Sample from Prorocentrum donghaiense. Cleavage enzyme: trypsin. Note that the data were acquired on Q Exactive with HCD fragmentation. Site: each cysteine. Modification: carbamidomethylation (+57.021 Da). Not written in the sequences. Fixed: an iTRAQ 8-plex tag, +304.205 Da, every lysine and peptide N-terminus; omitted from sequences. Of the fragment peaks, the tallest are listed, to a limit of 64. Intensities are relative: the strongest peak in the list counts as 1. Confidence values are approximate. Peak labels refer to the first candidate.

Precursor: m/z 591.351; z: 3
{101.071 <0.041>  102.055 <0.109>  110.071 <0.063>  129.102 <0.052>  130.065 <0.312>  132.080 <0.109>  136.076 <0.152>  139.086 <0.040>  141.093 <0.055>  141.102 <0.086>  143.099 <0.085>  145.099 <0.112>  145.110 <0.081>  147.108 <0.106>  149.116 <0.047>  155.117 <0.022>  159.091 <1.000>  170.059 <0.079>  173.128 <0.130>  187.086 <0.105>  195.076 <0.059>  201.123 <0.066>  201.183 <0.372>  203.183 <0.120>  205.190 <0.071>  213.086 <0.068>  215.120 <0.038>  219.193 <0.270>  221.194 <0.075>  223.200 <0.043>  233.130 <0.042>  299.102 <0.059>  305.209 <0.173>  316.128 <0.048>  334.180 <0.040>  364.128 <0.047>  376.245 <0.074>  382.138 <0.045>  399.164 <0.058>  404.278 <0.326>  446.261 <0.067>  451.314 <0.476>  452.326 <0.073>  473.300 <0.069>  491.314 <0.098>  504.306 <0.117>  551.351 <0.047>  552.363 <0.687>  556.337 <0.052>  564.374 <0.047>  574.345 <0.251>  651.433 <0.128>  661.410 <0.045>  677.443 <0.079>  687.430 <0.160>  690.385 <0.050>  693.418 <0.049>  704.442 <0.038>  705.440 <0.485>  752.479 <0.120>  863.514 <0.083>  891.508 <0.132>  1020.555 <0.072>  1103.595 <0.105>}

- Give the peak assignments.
  y1 +K = 451.314 | y2 +T = 552.363 | y3 +V = 651.433 | y4 +T = 752.479 | b1 +V = 404.278 | b2 +S = 491.314 | b4 +TL = 705.440 | b5 +W = 891.508 | b6 +E = 1020.555 | y5-H2O = 863.514 | b2-H2O = 473.300 | b3-H2O = 574.345 | b4-H2O = 687.430 | b7-H2O = 1103.595 | a4 = 677.443 | int TV-CO = 173.128 | int TV = 201.123 | int WE = 316.128 | immonium E = 102.055 | immonium W = 159.091 | tag ion = 305.209

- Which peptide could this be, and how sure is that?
  VSTLWETVTK
Assignment confidence: high

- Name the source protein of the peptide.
  Ubiquitin-activating enzyme E1 C-terminal domain-containing protein (PCOR1329_LOCUS72608, A0ABN9X1U1, Prorocentrum cordatum), residues 609 to 618.

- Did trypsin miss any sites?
  No.

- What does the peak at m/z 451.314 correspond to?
  m/z 451.314 is labelled y1, which refers to the last residue (K), charge 1+.